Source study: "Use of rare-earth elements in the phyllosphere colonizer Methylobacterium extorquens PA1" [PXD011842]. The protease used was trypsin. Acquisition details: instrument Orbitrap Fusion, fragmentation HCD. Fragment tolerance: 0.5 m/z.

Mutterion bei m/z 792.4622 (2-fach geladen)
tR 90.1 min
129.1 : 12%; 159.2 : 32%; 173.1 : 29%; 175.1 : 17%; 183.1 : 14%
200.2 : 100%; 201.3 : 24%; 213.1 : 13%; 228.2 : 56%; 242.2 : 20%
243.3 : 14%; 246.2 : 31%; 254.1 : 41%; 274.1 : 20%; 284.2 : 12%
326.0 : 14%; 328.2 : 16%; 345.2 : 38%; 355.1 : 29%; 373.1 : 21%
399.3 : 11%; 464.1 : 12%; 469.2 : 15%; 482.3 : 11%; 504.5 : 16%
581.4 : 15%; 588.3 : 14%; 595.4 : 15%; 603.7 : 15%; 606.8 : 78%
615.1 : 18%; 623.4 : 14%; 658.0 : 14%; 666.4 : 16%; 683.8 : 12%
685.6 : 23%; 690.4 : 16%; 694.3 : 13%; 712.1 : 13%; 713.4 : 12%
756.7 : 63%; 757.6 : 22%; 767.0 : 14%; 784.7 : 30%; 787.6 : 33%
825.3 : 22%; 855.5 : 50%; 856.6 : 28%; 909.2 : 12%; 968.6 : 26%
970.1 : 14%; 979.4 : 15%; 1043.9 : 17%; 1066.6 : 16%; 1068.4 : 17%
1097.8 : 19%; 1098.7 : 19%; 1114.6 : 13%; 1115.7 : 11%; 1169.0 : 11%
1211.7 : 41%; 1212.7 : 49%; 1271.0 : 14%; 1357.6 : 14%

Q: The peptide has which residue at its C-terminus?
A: Arginine (R)

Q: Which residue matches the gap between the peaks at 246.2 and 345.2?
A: The spacing of 99.0 matches valine (V), whose residue mass is 99.1.

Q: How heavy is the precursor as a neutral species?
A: 1582.910 Da, obtained as 2 × (m/z − 1.00728).

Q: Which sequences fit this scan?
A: NLSTAEIVAQLVVAR
Probability: 0.99

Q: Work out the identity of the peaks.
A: 200.2 (a(2)); 756.7 (y(7)); 228.2 (b(2)); 855.5 (y(8)); 345.2 (y(3)); 246.2 (y(2)); 856.6 (y(8) M+1); 968.6 (y(9)); 685.6 (y(6)); 757.6 (y(7) M+1); 1097.8 (y(10)); 175.1 (y(1)); 328.2 (y(3)-NH3); 469.2 (b(5)-H2O); 588.3 (a(6)); 399.3 (b(4)-NH3)